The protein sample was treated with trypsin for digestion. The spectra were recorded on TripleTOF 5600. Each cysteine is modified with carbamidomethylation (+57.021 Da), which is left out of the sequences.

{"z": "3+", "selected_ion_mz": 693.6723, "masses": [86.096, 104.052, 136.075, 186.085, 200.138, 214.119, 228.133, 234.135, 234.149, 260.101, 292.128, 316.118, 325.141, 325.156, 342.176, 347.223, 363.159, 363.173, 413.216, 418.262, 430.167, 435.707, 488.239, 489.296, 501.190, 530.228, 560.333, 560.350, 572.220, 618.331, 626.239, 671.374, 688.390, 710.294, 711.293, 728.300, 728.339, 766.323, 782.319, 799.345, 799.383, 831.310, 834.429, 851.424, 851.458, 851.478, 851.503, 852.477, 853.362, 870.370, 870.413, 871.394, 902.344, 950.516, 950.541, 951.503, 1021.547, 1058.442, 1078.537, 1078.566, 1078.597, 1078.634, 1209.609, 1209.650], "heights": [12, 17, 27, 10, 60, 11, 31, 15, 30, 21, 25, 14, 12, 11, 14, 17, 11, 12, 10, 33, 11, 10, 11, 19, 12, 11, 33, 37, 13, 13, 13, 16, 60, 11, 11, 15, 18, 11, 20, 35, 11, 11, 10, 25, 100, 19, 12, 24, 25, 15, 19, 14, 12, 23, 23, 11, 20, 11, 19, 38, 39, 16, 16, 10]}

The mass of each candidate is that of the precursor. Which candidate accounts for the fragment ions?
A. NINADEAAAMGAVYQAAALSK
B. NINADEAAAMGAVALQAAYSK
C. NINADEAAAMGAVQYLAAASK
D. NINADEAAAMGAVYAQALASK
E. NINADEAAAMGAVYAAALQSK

A fits best.

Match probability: 99%
Ion assignments: [(234.15, "y2"), (347.22, "y3"), (418.26, "y4"), (489.30, "y5"), (560.33, "y6"), (688.39, "y7"), (851.46, "y8"), (950.54, "y9"), (1021.55, "y10"), (1078.60, "y11"), (1209.65, "y12"), (228.13, "b2"), (342.18, "b3"), (413.22, "b4"), (799.35, "b8"), (1058.44, "b11"), (671.37, "y7-NH3"), (834.43, "y8-NH3"), (325.16, "b3-NH3"), (710.29, "b7-H2O"), (711.29, "b7-NH3"), (782.32, "b8-NH3"), (853.36, "b9-NH3"), (200.14, "a2"), (186.09, "int(NA)"), (214.12, "int(AAA)"), (292.13, "int(YQ)"), (86.10, "immonium L/I"), (104.05, "immonium M"), (136.08, "immonium Y")]